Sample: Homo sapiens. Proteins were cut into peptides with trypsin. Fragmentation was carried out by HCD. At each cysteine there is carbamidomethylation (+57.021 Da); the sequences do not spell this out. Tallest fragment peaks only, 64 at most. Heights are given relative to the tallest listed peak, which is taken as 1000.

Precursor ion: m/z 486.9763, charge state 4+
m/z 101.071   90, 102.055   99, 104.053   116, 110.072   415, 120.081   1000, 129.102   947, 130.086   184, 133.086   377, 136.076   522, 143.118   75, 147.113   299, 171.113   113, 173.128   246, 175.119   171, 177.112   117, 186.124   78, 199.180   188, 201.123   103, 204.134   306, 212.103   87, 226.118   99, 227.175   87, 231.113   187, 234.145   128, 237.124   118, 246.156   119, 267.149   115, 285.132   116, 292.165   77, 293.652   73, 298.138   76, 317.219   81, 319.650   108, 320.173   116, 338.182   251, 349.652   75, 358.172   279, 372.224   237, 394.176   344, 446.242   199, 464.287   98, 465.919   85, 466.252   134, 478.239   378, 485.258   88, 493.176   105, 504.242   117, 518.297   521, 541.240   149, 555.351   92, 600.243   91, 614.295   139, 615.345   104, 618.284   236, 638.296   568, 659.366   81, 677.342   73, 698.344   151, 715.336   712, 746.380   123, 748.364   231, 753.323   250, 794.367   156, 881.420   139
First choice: TVHFEADTYKDPFCSK
Match confidence: firm
Mods: only the fixed ones
Mass error: +1.9 ppm
Share of listed intensity explained: 46%
Protein: Calmin (CLMN, Q96JQ2)
Protein positions: 425-440
Species: Homo sapiens
Order not fixed by the main ion series: T1-V2, F4-E5, A6-Y9
Fragment matches:
mz,ion
147.113,y1
234.145,y2
394.176,y3
541.240,y4
638.296,y5
319.650,y5++
753.323,y6
881.420,y7
201.123,b2
338.182,b3
614.295,b5
129.102,y1-H2O
130.086,y1-NH3
320.173,b3-H2O
173.128,a2
504.242,YKDP internal
102.055,immonium E
110.072,immonium H
120.081,immonium F
136.076,immonium Y